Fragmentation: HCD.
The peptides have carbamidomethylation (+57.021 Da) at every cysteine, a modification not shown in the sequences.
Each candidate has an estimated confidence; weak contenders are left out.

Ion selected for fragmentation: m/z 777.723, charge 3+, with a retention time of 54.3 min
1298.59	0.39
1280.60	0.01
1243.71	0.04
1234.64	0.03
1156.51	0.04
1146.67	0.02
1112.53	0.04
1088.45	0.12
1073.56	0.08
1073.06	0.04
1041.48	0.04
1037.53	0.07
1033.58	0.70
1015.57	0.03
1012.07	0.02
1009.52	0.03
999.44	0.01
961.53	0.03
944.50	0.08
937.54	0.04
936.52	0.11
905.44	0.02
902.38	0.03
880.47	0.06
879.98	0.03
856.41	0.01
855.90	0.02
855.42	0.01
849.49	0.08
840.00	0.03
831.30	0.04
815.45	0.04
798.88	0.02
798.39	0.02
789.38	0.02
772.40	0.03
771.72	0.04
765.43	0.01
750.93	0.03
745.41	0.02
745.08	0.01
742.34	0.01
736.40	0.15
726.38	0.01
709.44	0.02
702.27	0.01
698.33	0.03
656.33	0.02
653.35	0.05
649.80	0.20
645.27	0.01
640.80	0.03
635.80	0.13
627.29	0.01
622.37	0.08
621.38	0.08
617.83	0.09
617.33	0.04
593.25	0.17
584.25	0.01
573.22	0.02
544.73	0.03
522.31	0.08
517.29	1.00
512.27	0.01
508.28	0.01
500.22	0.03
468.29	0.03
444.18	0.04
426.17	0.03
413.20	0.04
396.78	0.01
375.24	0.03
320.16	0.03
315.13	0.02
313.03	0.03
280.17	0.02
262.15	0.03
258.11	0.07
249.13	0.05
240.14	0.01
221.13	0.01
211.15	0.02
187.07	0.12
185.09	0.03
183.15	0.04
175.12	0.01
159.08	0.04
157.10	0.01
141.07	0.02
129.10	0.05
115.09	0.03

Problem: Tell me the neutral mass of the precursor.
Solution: From (m/z − 1.00728) × 3 we get 2330.147 Da.

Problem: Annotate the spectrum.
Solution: 175.12 -> y1 +R, 262.15 -> y2 +S, 375.24 -> y3 +L, 522.31 -> y4 +F, 621.38 -> y5 +V, 736.40 -> y6 +D, 849.49 -> y7 +L, 936.52 -> y8 +S, 1033.58 -> y9 +P, 517.29 -> y9(2+), 1146.67 -> y10 +L, 1243.71 -> y11 +P, 622.37 -> y11(2+), 750.93 -> y13(2+) +KE, 815.45 -> y14(2+) +E, 879.98 -> y15(2+) +E, 944.50 -> y16(2+) +E, 1037.53 -> y18(2+) +GE, 1073.06 -> y19(2+) +A, 187.07 -> b2 +GE, 258.11 -> b3 +A, 315.13 -> b4 +G, 444.18 -> b5 +E, 573.22 -> b6 +E, 702.27 -> b7 +E, 831.30 -> b8 +E, 1088.45 -> b10 +KE, 544.73 -> b10(2+), 593.25 -> b11(2+) +P, 1298.59 -> b12 +L, 649.80 -> b12(2+), 698.33 -> b13(2+) +P, 798.39 -> b15(2+) +SL, 855.90 -> b16(2+) +D, 905.44 -> b17(2+) +V, 1015.57 -> y9-H2O, 508.28 -> y9-H2O(2+), 426.17 -> b5-H2O, 584.25 -> b11-H2O(2+), 640.80 -> b12-H2O(2+), 789.38 -> b15-H2O(2+), 159.08 -> a2, 771.72 -> precursor-H2O(3+), 157.10 -> internal-PS-CO, 183.15 -> internal-PL-CO, 185.09 -> internal-PS, 211.15 -> internal-PL, 413.20 -> internal-PSLD, 468.29 -> internal-KEPL, 512.27 -> internal-PSLDV, 798.88 -> b15(2+) isotope, 1073.56 -> y19(2+) isotope

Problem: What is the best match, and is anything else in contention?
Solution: GEAGEEEEKEPLPSLDVFLSR
Conf.: near certain

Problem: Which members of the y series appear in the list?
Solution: y1, y2, y3, y4, y5, y6, y7, y8, y9, y10, y11, y13, y14, y15, y16, y18 and y19.

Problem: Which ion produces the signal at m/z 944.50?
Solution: The peak at m/z 944.50 is y16(2+): the last 16 residues (EEEKEPLPSLDVFLSR), charge 2+.

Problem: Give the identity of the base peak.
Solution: The m/z 517.29 peak is y9(2+), meaning the last 9 residues (PSLDVFLSR), charge 2+.

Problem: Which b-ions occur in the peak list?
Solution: b2, b3, b4, b5, b6, b7, b8, b10, b11, b12, b13, b15, b16 and b17.